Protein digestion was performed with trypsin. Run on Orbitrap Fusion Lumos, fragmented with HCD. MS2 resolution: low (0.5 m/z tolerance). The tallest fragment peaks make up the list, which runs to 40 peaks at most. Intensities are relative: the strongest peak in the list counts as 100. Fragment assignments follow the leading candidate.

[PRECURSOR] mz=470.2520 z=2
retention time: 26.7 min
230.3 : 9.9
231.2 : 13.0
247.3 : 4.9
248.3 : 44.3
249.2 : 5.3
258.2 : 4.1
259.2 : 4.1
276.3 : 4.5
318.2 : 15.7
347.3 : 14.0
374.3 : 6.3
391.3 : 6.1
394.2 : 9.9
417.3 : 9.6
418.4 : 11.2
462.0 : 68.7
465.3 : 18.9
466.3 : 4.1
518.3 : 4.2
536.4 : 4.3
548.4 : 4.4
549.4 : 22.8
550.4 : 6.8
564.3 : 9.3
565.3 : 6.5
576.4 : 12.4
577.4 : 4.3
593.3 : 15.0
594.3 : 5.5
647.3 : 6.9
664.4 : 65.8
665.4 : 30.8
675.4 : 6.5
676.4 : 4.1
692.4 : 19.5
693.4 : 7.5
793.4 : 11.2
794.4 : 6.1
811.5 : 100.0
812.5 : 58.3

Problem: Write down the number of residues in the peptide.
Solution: Residue count: 8.

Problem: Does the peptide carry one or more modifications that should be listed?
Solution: Modifications to report: none.

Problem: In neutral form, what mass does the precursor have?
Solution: Result 938.489 Da; calc: (m/z − 1.00728) × 2.

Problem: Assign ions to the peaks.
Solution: y2-H2O = 230.3 | y2-NH3 = 231.2 | y2 or a2 = 248.3 | b2-H2O = 258.2 | b2-NH3 = 259.2 | b2 = 276.3 | y3 = 347.3 | b3-NH3 = 374.3 | b3 = 391.3 | y4 = 418.4 | y5 = 549.4 | y5+i = 550.4 | b5-NH3 = 576.4 | b5-NH3+i = 577.4 | b5 = 593.3 | b5+i = 594.3 | y6-NH3 = 647.3 | y6 = 664.4 | y6+i = 665.4 | b6-NH3 = 675.4 | b6 = 692.4 | b6+i = 693.4 | b7 = 793.4 | y7 = 811.5 | y7+i = 812.5

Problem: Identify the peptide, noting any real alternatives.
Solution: KFDMAVTK 99%

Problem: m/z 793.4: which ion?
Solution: The identity of the m/z 793.4 peak is b7: the first 7 residues (KFDMAVT), charge 1+.